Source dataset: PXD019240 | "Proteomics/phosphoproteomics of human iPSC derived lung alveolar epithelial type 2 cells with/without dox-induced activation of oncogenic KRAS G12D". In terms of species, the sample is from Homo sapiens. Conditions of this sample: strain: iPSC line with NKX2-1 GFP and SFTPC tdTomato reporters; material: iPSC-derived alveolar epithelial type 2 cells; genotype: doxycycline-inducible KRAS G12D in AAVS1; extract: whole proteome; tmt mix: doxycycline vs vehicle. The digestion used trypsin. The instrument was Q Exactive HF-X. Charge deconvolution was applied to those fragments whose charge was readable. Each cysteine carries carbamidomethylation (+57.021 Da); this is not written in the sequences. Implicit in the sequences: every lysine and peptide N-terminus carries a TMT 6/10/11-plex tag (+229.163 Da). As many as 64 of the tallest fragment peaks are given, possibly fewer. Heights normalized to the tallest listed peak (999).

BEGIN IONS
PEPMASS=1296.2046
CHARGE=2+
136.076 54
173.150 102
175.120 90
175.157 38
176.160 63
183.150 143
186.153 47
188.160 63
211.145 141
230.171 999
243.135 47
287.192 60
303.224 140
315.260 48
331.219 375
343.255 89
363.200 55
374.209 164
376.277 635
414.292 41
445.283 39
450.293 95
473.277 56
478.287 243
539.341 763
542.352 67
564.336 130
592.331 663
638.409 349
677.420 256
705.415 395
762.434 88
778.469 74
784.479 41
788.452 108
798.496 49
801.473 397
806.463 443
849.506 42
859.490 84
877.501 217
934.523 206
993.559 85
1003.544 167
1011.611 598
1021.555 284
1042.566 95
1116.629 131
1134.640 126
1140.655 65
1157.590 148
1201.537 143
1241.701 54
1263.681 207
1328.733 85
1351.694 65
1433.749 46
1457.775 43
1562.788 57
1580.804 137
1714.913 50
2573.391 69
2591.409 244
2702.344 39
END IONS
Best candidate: TFNLTAGSLESTEPIYVYK, probability 0.99
Chemical formula: C114[13C]8H189N23[15N]2O36
Error: +0.4 ppm
Matched intensity: 86%
Bond coverage: 17 of 18
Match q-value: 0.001
Source protein: Pyridoxal-dependent decarboxylase domain-containing protein 1 (PDXDC1, Q6P996)
Location: 662-680
Organism: Homo sapiens
Assigned peaks:
intact tag: 230.171
y2: 539.341
b3: 592.331
y1: 376.277
y6: 1011.611
b5: 806.463
y4: 801.473
b4: 705.415
b1: 331.219
y3: 638.409
b8: 1021.555
a4: 677.420
precursor: 2591.409
b2: 478.287
b6: 877.501
b10: 1263.681
b7: 934.523
b8-H2O: 1003.544
int PIY: 374.209
int PI-CO: 183.150
int PI: 211.145
a1: 303.224
b13: 1580.804
b9-H2O: 1116.629
a3: 564.336
b9: 1134.640
b5-H2O: 788.452
a2: 450.293
a8: 993.559
y9: 1328.733
b6-H2O: 859.490
a5: 778.469
y7: 1140.655
b13-H2O: 1562.788
int PIYV: 473.277
imm Y: 136.076
y8: 1241.701
y13: 1714.913
int LE: 243.135
b12-H2O: 1433.749
y10: 1457.775
a6: 849.506